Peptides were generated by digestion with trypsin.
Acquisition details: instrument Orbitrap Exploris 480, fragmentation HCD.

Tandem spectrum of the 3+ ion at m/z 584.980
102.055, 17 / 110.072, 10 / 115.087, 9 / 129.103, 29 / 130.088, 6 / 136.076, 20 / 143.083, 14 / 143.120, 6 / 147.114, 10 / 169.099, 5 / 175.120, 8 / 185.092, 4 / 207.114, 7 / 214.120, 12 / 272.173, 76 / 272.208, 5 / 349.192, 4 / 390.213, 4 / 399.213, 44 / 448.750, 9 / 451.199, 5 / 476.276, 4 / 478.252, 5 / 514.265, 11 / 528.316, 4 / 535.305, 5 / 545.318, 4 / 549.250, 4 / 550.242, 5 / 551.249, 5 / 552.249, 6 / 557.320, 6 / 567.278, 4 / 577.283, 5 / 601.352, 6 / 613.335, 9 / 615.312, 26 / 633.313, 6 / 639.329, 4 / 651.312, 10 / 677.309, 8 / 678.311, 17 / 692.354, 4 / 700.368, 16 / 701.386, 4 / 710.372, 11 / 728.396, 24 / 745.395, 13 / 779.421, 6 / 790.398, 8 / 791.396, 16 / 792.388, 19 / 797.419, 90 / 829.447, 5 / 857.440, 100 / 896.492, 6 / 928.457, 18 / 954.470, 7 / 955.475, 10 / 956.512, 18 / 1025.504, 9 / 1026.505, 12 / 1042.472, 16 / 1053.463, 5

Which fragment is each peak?
y1 +K 147.114; y4 +ETV 476.276; y5 +H 613.335; y6 +S 700.368; y7 +P 797.419; y7++ 399.213; y8 +V 896.492; y8++ 448.750; b5 615.312; b6 +L 728.396; b7 +E 857.440; b8 +V 956.512; b11++ +PSH 639.329; y1-H2O 129.103; y1-NH3 130.088; y7-H2O 779.421; y7-H2O++ 390.213; a1 102.055; a7 829.447; PS internal 185.092; PSHE internal 451.199; PSHET internal 552.249; PSHETV internal 651.312; imm H 110.072

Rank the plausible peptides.
ERLSELEVPSHETVK
Assignment confidence: near certain
Probable co-eluting peptide: AAAYLQDQMR (2+), giving b2 143.083; y1 175.120; b3 214.120; y4 549.250; y5 677.309; y6 790.398